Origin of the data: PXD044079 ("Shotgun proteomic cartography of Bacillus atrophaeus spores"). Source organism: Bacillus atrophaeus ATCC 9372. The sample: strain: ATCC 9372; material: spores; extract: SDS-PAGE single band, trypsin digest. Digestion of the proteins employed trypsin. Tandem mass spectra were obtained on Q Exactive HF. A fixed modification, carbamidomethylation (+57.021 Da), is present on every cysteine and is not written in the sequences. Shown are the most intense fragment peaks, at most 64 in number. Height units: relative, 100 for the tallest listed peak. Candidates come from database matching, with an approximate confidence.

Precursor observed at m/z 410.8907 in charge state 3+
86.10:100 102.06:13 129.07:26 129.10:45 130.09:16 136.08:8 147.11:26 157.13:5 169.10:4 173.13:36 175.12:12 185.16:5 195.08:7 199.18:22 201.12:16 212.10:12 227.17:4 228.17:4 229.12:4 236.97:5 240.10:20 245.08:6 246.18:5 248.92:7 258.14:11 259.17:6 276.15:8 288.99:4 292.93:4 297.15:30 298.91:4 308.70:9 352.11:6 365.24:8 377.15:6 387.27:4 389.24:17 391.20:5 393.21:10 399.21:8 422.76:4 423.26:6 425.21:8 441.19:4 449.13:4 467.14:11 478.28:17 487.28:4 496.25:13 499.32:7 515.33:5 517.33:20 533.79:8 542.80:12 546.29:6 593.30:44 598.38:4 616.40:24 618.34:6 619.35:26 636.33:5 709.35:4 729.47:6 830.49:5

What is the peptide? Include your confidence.
* EQEDIVKIEK, 0.99

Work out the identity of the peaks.
mz,ion
86.10,Imm-L/I
102.06,a1
129.10,y1-H2O
130.09,y1-NH3
147.11,y1
201.12,int. DI-CO
228.17,int. VK
229.12,int. DI
240.10,b2-H2O
245.08,int. ED
258.14,y2-H2O
259.17,y4^2+
276.15,y2
308.70,y5^2+
365.24,y6^2+
389.24,y3
422.76,y7^2+
478.28,y8-H2O^2+
487.28,y8^2+
499.32,y4-H2O
517.33,y4
542.80,y9-NH3^2+
616.40,y5

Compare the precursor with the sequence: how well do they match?
Compared with the calculated m/z (410.8907), the error amounts to -0.1 ppm.

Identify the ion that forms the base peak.
The identity of the m/z 86.10 peak is Imm-L/I: the immonium ion of leucine or isoleucine.

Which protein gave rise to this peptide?
PTS system glucose-specific transporter subunit IICBA (BATR1942_04710, A0ABM5LVL4), residues 690 to 699.